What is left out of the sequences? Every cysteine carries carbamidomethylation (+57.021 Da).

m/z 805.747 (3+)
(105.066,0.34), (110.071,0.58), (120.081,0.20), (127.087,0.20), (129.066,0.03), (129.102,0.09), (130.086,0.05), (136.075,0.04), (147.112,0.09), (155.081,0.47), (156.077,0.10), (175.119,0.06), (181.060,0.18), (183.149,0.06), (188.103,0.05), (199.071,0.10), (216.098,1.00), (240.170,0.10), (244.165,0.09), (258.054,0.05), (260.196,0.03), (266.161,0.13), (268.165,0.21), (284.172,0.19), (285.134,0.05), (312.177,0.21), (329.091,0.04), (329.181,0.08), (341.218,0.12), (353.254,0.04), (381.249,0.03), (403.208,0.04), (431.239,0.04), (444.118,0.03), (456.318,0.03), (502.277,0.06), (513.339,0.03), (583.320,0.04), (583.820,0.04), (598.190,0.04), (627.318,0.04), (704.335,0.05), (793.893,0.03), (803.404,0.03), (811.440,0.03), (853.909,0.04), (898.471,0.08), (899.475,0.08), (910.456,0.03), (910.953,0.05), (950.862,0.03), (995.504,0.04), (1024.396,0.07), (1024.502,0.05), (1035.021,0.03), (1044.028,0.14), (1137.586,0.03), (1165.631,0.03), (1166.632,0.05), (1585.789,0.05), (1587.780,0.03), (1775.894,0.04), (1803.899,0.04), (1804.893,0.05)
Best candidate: SQLPGIIAEGRDDLFVSDAFHK (confidence 99%)
Explained intensity: 62%; Backbone bonds with an ion: 11 of 21; Precursor neutral mass: 2414.219 Da
Fragment matches:
| m/z | ion |
|---|---|
| 147.112 | y1 |
| 284.172 | y2 |
| 431.239 | y3 |
| 502.277 | y4 |
| 704.335 | y6 |
| 803.404 | y7 |
| 853.909 | y15++ |
| 910.456 | y16++ |
| 995.504 | y18++ |
| 1044.028 | y19++ |
| 216.098 | b2 |
| 329.181 | b3 |
| 129.102 | y1-H2O |
| 130.086 | y1-NH3 |
| 266.161 | y2-H2O |
| 1035.021 | y19-H2O++ |
| 199.071 | b2-NH3 |
| 188.103 | a2 |
| 127.087 | int PG-CO |
| 155.081 | int PG |
| 268.165 | int LPG |
| 285.134 | int FH |
| 381.249 | int LPGI |
| 110.071 | immonium H |
| 120.081 | immonium F |
| 910.953 | y16++ isotope |

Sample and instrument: Sample: Rattus norvegicus. Conditions of this sample: method: nanoLC-MS/MS, data-dependent acquisition, label-free. Proteolysis: trypsin.